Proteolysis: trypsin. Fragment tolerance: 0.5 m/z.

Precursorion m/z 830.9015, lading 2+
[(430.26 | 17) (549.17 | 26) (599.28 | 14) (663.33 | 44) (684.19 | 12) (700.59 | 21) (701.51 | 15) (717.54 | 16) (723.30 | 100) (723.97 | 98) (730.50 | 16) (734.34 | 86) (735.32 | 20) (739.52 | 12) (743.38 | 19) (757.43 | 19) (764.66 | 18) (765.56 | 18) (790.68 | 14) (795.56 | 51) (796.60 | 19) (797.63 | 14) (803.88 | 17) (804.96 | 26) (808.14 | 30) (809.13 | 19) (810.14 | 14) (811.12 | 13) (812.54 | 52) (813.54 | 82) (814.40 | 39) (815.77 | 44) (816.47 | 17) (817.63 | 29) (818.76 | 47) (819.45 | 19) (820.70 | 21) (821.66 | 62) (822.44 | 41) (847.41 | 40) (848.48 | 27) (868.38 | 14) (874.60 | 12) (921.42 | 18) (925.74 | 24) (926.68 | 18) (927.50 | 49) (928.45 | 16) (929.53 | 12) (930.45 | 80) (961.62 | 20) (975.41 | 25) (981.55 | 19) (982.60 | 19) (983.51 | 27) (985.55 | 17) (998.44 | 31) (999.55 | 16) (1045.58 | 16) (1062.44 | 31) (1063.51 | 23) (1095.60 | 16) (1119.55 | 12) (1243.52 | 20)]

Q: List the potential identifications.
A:
  ILDQESQIANMENR 0.99

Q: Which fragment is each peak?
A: 549.17 y4 | 599.28 b5 | 663.33 y5 | 734.34 y6 | 735.32 y6 M+1 | 821.66 p-18^2+ | 847.41 y7 | 848.48 y7 M+1 | 927.50 b8 | 928.45 b8 M+1 | 975.41 y8 | 981.55 b9-17 | 998.44 b9 | 999.55 b9 M+1 | 1062.44 y9 | 1063.51 y9 M+1 | 1095.60 b10-17 | 1243.52 b11

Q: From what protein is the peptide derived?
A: PX domain-containing protein (A0A8W8HRH5), residues 434 to 447; it is shared, with other genes numbering 1.

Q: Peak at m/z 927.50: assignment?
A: m/z: 927.50 | Ion: b8 | Description: the first 8 residues (ILDQESQI), charge 1+

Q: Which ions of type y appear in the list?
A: y4, y5, y6, y7, y8 and y9.

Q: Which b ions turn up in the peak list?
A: b5, b8, b9 and b11.